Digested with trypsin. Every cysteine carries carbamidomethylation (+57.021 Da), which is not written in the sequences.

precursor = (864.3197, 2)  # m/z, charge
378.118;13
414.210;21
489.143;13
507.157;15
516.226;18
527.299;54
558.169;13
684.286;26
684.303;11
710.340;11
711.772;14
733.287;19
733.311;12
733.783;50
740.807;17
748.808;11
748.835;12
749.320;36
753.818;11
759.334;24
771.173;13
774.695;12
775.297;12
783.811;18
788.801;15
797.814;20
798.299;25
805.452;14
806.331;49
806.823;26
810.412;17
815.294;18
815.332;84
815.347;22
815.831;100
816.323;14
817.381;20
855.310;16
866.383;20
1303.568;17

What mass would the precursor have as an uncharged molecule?
Multiplying (m/z − 1.00728) by 2 gives a neutral mass of 1726.625 Da.

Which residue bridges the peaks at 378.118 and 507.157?
With a residue mass of 129.043, glutamate (E) matches the gap of 129.039.

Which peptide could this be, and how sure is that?
IYHLPDAES[Phospho]DEDED
Reliability: 99%
Next best: none close

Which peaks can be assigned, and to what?
- prec-H3PO4++ isotope, 815.831
- prec-H3PO4++, 815.332
- b4, 527.299
- b12-H3PO4++, 684.286
- b3, 414.210
- b13++, 797.814
- b12++, 733.287
- b7, 810.412
- prec-H2O++, 855.310
- b13-H2O++, 788.801
- y4, 507.157
- y3, 378.118
- y4-H2O, 489.143
- y6-H2O, 771.173
- b13-H3PO4++, 748.808

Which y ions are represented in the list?
y3 and y4.

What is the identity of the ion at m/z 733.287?
Assignment for m/z 733.287: b12++, i.e. the first 12 residues (IYHLPDAESDED), charge 2+.